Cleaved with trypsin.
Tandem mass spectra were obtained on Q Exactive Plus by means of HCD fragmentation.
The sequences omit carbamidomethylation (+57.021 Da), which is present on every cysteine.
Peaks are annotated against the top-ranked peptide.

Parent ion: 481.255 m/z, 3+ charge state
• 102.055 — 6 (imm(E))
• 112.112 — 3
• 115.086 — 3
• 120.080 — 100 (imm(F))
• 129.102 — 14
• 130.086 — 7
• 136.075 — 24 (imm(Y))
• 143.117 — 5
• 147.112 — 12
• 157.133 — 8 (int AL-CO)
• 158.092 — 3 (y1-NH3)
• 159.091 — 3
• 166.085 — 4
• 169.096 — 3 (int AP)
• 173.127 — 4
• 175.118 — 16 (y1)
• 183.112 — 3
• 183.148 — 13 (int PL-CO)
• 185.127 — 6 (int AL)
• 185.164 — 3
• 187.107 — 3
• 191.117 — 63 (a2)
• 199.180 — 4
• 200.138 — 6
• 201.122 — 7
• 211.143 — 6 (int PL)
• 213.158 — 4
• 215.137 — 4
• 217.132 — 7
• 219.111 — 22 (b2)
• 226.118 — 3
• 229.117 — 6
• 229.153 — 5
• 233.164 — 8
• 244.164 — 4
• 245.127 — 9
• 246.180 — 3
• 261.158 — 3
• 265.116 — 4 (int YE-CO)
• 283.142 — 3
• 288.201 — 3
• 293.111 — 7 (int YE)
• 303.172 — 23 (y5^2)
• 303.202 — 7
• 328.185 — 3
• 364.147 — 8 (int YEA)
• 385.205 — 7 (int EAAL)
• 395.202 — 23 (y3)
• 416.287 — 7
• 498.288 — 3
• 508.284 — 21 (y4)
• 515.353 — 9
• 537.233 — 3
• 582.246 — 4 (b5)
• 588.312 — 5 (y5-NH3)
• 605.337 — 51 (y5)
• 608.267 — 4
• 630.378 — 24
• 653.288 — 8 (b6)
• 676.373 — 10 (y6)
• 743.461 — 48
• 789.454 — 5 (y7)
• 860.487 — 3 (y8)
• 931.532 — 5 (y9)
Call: AFYEAALAPLGYR 0.99
Chemical formula: C69H100N16O18
Matched intensity: 64%
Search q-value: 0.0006
Precursor neutral mass: 1440.743 Da
Residues whose order the peaks leave open: A1-F2, Y3-E4, G11-Y12